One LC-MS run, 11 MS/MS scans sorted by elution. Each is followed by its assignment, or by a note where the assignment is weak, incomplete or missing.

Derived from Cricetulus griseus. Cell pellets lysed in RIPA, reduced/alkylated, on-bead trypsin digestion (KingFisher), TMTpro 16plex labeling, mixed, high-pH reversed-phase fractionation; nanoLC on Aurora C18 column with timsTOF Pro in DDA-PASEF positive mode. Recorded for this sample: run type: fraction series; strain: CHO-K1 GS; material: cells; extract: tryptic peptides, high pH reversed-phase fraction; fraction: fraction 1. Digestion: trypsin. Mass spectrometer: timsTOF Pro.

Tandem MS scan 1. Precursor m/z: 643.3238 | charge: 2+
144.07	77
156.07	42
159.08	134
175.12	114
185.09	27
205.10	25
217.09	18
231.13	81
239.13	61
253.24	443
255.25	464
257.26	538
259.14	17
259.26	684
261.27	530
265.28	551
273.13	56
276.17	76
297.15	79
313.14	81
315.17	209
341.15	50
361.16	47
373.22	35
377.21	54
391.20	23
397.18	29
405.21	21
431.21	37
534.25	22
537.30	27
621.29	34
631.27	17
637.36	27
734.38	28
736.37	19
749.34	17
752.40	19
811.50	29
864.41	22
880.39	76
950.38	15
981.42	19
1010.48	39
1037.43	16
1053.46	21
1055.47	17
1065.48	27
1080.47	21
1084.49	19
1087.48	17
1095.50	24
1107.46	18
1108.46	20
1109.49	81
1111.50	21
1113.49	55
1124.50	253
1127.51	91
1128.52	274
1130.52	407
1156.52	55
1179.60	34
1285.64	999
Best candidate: (tmtpro)-TMQSEETR [fairly high, 90%]
Elemental formula: C45[13C]7H89N13[15N]2O20S; Monoisotopic mass: 1284.6305 Da; Explained intensity: 21%
Assigned peaks: 175.12 y1 | 276.17 y2 | 405.21 y3 | 534.25 y4 | 621.29 y5 | 749.34 y6 | 880.39 y7 | 537.30 b2 | 752.40 b4 | 1010.48 b6 | 259.14 y2-NH3 | 734.38 b4-H2O | 864.41 b5-NH3 | 637.36 a3 | 1285.64 parent

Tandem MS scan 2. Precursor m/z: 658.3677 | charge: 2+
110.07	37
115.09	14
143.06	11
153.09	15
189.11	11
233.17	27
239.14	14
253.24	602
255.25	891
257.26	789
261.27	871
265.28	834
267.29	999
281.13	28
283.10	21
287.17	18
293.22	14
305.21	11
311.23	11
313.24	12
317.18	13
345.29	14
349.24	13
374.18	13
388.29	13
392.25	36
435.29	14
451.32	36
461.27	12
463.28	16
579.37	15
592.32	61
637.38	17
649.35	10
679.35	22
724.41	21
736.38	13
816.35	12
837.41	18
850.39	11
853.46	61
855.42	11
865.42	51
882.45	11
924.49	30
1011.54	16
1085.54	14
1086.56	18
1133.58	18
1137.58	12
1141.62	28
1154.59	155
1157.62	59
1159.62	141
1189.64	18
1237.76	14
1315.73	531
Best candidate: (tmtpro)-SAESGEK(tmtpro) [fairly high, 90%]
Elemental formula: C43[13C]14H96N10[15N]4O20; Monoisotopic mass: 1314.7276 Da; Explained intensity: 14%
Assigned peaks: 451.32 y1 | 637.38 y3 | 724.41 y4 | 853.46 y5 | 924.49 y6 | 392.25 b1 | 463.28 b2 | 592.32 b3 | 679.35 b4 | 736.38 b5 | 865.42 b6 | 435.29 a2 | 649.35 parent-H2O++ | 1315.73 parent | 305.21 cleaved tag

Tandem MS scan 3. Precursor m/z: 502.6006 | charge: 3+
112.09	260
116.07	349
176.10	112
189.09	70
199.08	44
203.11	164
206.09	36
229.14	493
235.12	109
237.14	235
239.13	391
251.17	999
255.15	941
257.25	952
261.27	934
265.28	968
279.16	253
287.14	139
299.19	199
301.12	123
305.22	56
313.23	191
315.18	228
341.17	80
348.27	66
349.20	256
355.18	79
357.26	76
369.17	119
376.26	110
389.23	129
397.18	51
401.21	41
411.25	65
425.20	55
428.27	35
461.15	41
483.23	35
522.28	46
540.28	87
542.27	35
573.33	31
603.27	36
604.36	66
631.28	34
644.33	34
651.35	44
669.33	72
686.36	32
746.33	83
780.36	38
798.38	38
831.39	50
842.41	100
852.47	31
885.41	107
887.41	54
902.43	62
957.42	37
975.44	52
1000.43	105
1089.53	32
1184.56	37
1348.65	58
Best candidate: (tmtpro)-ALDSEEERPR [high, 99%]
Elemental formula: C56[13C]7H105N17[15N]2O23; Monoisotopic mass: 1504.7806 Da; Explained intensity: 21%
Assigned peaks: 428.27 y3 | 279.16 y4++ | 686.36 y5 | 902.43 y7 | 376.26 b1 | 604.36 b3 | 255.15 y2-NH3 | 411.25 y3-NH3 | 540.28 y4-NH3 | 669.33 y5-NH3 | 798.38 y6-NH3 | 885.41 y7-NH3 | 1000.43 y8-NH3 | 112.09 imm R-NH3

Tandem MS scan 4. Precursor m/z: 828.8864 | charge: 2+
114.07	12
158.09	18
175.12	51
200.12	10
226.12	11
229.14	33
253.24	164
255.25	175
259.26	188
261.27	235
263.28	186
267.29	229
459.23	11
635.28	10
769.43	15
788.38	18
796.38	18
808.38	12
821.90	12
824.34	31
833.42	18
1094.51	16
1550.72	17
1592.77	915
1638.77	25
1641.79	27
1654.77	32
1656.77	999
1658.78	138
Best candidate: (tmtpro)-DC(cam)EDAQVM(ox)AAAR [low, 60%]
Assigned peaks: 175.12 y1 | 833.42 y8 | 824.34 b4 | 158.09 y1-NH3 | 769.43 y8-CH4SO | 1656.77 parent

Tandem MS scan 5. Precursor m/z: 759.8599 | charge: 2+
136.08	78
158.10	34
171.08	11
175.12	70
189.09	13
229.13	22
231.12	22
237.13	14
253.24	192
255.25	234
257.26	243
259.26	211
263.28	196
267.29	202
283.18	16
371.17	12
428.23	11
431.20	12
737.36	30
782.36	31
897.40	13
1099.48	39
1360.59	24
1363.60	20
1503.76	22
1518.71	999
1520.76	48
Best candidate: (tmtpro)-DTSEC(cam)ANYVR [fairly high, 90%]
Elemental formula: C56[13C]7H100N16[15N]2O23S; Monoisotopic mass: 1517.7105 Da; Explained intensity: 46%
Assigned peaks: 175.12 y1 | 782.36 y6 | 1099.48 y9 | 737.36 b4 | 897.40 b5 | 158.10 y1-NH3 | 1518.71 parent | 136.08 imm Y

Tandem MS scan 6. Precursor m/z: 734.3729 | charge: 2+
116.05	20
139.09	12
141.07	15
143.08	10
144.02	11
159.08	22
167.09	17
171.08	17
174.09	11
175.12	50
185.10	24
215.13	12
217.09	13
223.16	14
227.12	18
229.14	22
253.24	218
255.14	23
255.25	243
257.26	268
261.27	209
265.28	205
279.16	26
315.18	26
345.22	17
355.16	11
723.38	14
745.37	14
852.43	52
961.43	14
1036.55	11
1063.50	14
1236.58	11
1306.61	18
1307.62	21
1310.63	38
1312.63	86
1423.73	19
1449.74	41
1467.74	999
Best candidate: (tmtpro)-TTSEELAC(cam)PR [fairly high, 90%]
Elemental formula: C54[13C]7H103N15[15N]2O22S; Monoisotopic mass: 1466.7360 Da; Explained intensity: 41%
Assigned peaks: 175.12 y1 | 745.37 y6 | 961.43 y8 | 723.38 b4 | 852.43 b5 | 1036.55 b7 | 255.14 y2-NH3 | 1467.74 parent

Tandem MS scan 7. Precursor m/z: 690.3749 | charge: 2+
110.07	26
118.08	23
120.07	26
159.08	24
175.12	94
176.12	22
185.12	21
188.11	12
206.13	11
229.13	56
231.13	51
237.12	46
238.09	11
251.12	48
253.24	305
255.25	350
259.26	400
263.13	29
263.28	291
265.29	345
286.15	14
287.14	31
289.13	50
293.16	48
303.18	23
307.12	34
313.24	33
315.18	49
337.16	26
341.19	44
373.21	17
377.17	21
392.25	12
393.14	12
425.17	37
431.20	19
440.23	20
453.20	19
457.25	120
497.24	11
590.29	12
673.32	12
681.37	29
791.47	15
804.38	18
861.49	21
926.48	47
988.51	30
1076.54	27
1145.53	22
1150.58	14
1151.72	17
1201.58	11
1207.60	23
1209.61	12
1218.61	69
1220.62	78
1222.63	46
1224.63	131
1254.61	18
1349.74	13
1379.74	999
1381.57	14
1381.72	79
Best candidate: (tmtpro)-SALDVASEQR [fairly high, 90%]
Elemental formula: C51[13C]7H99N15[15N]2O21; Monoisotopic mass: 1378.7377 Da; Explained intensity: 27%
Assigned peaks: 175.12 y1 | 303.18 y2 | 590.29 y5 | 804.38 y7 | 988.51 y9 | 392.25 b1 | 861.49 b6 | 286.15 y2-NH3 | 681.37 parent-H2O++ | 1379.74 parent

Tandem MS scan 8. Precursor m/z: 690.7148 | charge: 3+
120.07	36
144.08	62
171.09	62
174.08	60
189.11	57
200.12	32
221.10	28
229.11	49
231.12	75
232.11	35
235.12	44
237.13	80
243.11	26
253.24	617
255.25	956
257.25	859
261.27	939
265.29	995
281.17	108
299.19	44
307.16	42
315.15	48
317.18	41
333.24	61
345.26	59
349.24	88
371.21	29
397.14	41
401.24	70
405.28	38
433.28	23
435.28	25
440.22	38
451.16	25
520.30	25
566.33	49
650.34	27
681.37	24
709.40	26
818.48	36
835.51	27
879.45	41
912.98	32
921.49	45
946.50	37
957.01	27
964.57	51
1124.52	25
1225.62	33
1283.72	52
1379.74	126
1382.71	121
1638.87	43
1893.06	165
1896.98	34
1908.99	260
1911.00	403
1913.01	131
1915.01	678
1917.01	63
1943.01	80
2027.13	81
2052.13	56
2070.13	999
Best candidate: (tmtpro)-QSETENIEEVK(tmtpro)R [fairly high, 90%]
Elemental formula: C75[13C]14H150N20[15N]4O31; Monoisotopic mass: 2069.1250 Da; Explained intensity: 12%
Assigned peaks: 964.57 y5 | 433.28 b1 | 520.30 b2 | 879.45 b5 | 405.28 a1 | 2070.13 parent

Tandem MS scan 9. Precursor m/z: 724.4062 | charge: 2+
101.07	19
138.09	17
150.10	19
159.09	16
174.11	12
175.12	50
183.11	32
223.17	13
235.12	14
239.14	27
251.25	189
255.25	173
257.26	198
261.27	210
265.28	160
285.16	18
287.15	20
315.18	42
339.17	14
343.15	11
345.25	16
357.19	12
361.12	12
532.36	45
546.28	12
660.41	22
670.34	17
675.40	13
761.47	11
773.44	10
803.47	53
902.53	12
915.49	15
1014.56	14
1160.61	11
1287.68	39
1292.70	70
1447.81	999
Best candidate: (tmtpro)-EVAAQVEELR [fairly high, 90%]
Elemental formula: C56[13C]7H107N15[15N]2O21; Monoisotopic mass: 1446.8003 Da; Explained intensity: 43%
Assigned peaks: 175.12 y1 | 915.49 y8 | 1014.56 y9 | 675.40 b4 | 902.53 b6 | 1160.61 b8 | 1447.81 parent | 101.07 imm Q

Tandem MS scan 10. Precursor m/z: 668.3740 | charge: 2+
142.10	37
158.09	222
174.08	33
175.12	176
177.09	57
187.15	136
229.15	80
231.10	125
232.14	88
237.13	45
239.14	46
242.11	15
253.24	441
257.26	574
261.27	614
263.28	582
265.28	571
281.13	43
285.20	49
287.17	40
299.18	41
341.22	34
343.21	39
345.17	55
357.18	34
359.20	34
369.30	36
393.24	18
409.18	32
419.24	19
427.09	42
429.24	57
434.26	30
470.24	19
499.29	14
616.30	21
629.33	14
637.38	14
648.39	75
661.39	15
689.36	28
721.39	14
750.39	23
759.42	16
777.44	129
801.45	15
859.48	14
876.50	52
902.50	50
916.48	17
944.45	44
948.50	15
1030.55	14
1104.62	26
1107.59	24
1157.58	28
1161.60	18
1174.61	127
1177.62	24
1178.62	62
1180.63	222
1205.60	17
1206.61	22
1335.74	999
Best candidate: (tmtpro)-ETLEVLDGR [fairly high, 90%]
Elemental formula: C51[13C]7H99N13[15N]2O20; Monoisotopic mass: 1334.7366 Da; Explained intensity: 28%
Assigned peaks: 175.12 y1 | 232.14 y2 | 801.45 y7 | 902.50 y8 | 434.26 b1 | 648.39 b3 | 777.44 b4 | 876.50 b5 | 1104.62 b7 | 158.09 y1-NH3 | 759.42 b4-H2O | 1335.74 parent

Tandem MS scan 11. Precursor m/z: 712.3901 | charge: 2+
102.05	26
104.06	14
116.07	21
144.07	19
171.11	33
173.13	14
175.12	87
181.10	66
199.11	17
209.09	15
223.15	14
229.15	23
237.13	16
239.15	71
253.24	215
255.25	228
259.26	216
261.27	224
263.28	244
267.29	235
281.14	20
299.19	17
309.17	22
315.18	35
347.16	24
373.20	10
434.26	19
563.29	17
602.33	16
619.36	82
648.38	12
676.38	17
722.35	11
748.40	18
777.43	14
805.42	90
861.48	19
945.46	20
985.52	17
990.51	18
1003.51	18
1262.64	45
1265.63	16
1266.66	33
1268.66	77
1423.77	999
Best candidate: (tmtpro)-EELEPTVFR [fairly high, 90%]
Elemental formula: C58[13C]7H103N13[15N]2O20; Monoisotopic mass: 1422.7679 Da; Explained intensity: 42%
Assigned peaks: 175.12 y1 | 619.36 y5 | 748.40 y6 | 861.48 y7 | 990.51 y8 | 434.26 b1 | 563.29 b2 | 676.38 b3 | 805.42 b4 | 1003.51 b6 | 602.33 y5-NH3 | 985.52 b6-H2O | 648.38 a3 | 777.43 a4 | 1423.77 parent | 102.05 imm E